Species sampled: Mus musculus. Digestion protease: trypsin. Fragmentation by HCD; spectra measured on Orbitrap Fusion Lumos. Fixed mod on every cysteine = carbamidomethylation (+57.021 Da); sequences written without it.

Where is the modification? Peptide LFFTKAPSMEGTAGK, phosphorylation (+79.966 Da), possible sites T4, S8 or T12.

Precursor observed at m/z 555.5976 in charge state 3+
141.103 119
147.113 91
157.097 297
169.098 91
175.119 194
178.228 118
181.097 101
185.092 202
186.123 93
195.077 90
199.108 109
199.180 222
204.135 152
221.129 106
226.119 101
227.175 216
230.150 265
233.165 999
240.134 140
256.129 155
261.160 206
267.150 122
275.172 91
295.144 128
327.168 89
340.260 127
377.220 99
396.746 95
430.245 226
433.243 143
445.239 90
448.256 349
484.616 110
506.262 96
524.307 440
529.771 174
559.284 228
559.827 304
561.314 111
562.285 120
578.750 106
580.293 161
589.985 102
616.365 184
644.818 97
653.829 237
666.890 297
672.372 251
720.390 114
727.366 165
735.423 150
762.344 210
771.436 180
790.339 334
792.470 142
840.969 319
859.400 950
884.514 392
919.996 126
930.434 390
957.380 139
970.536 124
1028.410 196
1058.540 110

The residue carrying it is S8: LFFTKAPS[Phospho]MEGTAGK. ion(s): y11++ at 578.750, y9+ at 957.380 and y10+ at 1028.410 | fits: S8 | does not fit: T4. Agreement with y5+ at 433.243 and y6+ at 562.285 is found for S8 but not for T12.

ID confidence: 0.99
Explained peaks: y1+ 147.11 | y2+ 204.14 | y3+ 275.17 | y5+ 433.24 | y6+ 562.29 | y9+ 957.38 | y10+ 1028.41 | y11++ 578.75 | b2+ 261.16 | y2-H2O+ 186.12 | y8-H3PO4+ 762.34 | y9-H3PO4+ 859.40 | y10-H3PO4+ 930.43 | y11-H3PO4+ 1058.54 | y11-H3PO4++ 529.77 | y12-H3PO4++ 580.29 | y13-H3PO4++ 653.83 | y14-H3PO4++ 727.37 | a2+ 233.17 | FTK internal 377.22 | FTKA internal 448.26